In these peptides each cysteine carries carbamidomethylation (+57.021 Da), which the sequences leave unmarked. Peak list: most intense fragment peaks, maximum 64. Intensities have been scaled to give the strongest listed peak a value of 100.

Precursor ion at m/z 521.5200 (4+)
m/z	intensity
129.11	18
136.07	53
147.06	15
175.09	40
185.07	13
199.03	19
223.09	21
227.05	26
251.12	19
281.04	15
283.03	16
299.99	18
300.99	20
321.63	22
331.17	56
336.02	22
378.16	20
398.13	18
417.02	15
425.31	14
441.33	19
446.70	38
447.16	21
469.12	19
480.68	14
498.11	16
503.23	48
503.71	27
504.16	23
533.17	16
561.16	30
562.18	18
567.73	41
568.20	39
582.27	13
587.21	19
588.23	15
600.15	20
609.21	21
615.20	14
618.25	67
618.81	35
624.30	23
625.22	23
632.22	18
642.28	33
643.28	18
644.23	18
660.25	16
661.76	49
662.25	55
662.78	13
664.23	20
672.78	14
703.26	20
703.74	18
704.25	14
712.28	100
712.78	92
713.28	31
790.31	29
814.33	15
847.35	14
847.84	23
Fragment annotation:
y1 +R	175.09
y2 +R	331.17
y5 +PVD	642.28
y7++ +HL	446.70
y8++ +L	503.23
y9++ +E	567.73
y10++ +T	618.25
y11++ +S	662.25
y14++ +GVT	790.31
y15++ +N	847.35
b5	561.16
b6 +V	660.25
y5-H2O	624.30
a5	533.17
a6	632.22
y12++ or b13-H2O++	712.28
imm. Y	136.07
y5 M+1	643.28
Matches:
1. YPENGVTSTELHLPVDRR: high
Formula: C90H143N27O30 | Calculated mass: 2082.0494 Da | Error: +0.7 ppm | Explained intensity: 41% | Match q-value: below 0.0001 | Protein: Cytochrome c oxidase subunit 2 (Tery_0278, Q119R4) | Location: 164-181 | Taxon: Trichodesmium erythraeum | Neutral mass: 2082.051 Da

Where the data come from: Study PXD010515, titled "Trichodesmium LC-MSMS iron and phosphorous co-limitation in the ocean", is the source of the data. The sample was prepared from Trichodesmium erythraeum IMS101. Sample details: strain: IMS101. The protease used was trypsin. Instrument for these spectra: Orbitrap Fusion. Fragment m/z values are accurate only to about 0.5.